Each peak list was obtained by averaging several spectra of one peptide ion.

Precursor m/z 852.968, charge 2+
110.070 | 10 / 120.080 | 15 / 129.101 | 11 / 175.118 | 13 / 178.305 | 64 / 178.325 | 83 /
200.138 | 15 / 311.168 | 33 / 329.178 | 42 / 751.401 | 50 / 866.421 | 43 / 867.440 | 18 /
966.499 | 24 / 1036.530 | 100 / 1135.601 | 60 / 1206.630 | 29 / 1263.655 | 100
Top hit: LTNLGAVAVDTGIFTGR
Certainty: 99%
Modified residues: none | Elemental formula: C75H125N21O24 | Monoisotopic mass: 1703.9206 Da | Matched intensity: 68% | Residues whose order the peaks leave open: L1-N3, A8-V9, T11-G16
Fragment annotation: {"120.080": "F immonium", "175.118": "y1", "311.168": "b3-H2O", "329.178": "b3", "751.401": "y7", "866.421": "y8", "1036.530": "y10", "1135.601": "y11", "1206.630": "y12", "1263.655": "y13"}

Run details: The sample analysed here came from Escherichia coli. The data were collected using HCD fragmentation.